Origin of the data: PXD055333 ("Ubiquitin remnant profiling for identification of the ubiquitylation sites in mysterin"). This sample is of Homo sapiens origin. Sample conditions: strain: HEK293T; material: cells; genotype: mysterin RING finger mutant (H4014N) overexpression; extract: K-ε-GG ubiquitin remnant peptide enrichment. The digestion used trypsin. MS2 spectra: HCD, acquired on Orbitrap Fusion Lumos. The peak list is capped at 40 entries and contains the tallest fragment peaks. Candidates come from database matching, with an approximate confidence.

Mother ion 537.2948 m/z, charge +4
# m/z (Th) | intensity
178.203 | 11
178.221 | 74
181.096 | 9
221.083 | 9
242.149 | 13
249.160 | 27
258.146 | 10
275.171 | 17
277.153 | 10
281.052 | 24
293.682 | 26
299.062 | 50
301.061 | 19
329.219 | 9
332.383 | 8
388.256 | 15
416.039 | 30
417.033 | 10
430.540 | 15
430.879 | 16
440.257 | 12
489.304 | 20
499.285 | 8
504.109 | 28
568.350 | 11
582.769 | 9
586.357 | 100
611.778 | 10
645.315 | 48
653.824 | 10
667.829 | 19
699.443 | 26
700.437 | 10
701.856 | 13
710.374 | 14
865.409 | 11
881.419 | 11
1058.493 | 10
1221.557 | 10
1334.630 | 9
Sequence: YLSHSEFK(+114.04)DLILPTIQK 99%
Mods: a diglycine remnant of ubiquitin on K8 | Share of listed intensity explained: 38% | Backbone bonds with an ion: 8 of 16 | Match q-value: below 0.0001 | Measured neutral mass: 2145.150 Da
Marked peaks: a2 (249.160), y2-17 (258.146), y2 (275.171), b2 (277.153), y5^2 (293.682), y3 (388.256), y4 (489.304), y5-18 (568.350), y5 (586.357), b10^2 (667.829), y6 (699.443), b9 (1221.557), b10 (1334.630)